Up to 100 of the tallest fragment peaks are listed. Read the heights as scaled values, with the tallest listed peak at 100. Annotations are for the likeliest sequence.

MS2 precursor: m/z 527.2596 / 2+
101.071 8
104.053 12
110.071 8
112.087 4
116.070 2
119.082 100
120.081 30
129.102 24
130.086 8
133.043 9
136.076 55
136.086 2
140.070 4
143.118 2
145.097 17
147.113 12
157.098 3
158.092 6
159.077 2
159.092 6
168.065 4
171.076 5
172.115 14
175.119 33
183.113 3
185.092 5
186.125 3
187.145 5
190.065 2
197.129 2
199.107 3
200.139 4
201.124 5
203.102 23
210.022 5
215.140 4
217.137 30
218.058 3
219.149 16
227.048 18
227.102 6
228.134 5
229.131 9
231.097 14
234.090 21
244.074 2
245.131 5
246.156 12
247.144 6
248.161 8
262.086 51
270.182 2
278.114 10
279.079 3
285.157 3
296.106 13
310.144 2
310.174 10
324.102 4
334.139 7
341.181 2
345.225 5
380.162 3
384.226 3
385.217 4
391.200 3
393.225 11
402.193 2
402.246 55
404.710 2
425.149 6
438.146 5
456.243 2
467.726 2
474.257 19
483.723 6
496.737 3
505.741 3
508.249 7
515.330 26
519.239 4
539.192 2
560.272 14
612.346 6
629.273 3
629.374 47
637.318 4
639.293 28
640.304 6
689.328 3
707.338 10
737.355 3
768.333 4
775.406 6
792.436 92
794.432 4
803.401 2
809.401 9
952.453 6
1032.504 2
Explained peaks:
  175.119 y1
  246.156 y2
  345.225 y3
  402.246 y4
  515.330 y5
  629.374 y6
  792.436 y7
  262.086 b2
  425.149 b3
  539.192 b4
  158.092 y1-NH3
  229.131 y2-NH3
  385.217 y4-NH3
  612.346 y6-NH3
  775.406 y7-NH3
  244.074 b2-H2O
  234.090 a2
  228.134 int GVA
  270.182 int IGV
  285.157 int NIG
  384.226 int NIGV
  391.200 int YNI
  438.146 int C(cam)YN
  112.087 Imm-R-NH3
  133.043 Imm-C(cam)
  136.076 Imm-Y
Proposed sequence: TC(cam)YNIGVAR [firm, 99%]
Mods: carbamidomethylation on C2 | Formula: C44H72N14O14S | Theoretical neutral mass: 1052.5073 Da | Share of listed intensity explained: 42% | From protein: Leucine-rich repeat-containing protein DDB_G0290503 isoform X1 (LOC106569441, A0ABM3CUI0) | Position in protein: 2204-2212 | Protein's organism: Salmo salar | Order not shown by the fragments: T1-C2

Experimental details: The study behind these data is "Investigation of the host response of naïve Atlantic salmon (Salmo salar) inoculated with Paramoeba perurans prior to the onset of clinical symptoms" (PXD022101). The sample material stems from Salmo salar. Experimental condition: material: blood serum. Proteins were subjected to digestion with trypsin. The measurements used Q Exactive as the mass spectrometer and HCD for fragmentation.